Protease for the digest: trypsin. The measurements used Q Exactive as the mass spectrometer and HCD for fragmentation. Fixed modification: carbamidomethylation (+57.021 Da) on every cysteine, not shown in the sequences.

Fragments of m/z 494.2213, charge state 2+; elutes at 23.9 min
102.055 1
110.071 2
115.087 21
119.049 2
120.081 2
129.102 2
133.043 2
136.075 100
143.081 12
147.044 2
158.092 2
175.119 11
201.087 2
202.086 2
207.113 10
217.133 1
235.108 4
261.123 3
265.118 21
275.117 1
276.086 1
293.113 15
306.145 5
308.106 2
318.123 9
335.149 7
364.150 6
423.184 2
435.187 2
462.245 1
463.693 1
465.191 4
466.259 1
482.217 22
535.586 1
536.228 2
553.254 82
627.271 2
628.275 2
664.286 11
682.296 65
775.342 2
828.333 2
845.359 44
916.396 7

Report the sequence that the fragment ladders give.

For precursor m/z 494.2213 and charge 2+: neutral mass 986.428 Da.

y-ion ladder, read starting at the C-terminus, from H2O plus a proton (19.018):
y1 175.119: +156.101 = R
y2 335.149: +160.030 = C(+57.02)
y3 482.217: +147.068 = F
y4 553.254: +71.037 = A
y5 682.296: +129.042 = E
y6 845.359: +163.063 = Y
y7 916.396: +71.037 = A
Difference between MH+ and the last y ion: 71.04 = A

Reading from the N-terminal end, the b series starts at a proton (1.007):
b2 143.081: +142.074 = a mass that would fit A + A
b3 306.145: +163.064 = Y
b4 435.187: +129.042 = E

Answer: the peptide is AAYEAFCR, with calculated mass 986.428 Da.

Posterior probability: 99%
Ion assignments:
E immonium 102.06
a2 115.09
F immonium 120.08
C(cam) immonium 133.04
Y immonium 136.08
b2 143.08
y1-NH3 158.09
y1 175.12
EA internal 201.09
AY-CO internal 207.11
AY internal 235.11
YE-CO internal 265.12
YE internal 293.11
b3 306.15
FC internal 308.11
y2-NH3 318.12
y2 335.15
AYE internal 364.15
y6²⁺ 423.18
b4 435.19
y3-NH3 465.19
y3 482.22
y4-NH3 536.23
y4 553.25
y5-H2O 664.29
y5 682.30
y6-NH3 828.33
y6 845.36
y7 916.40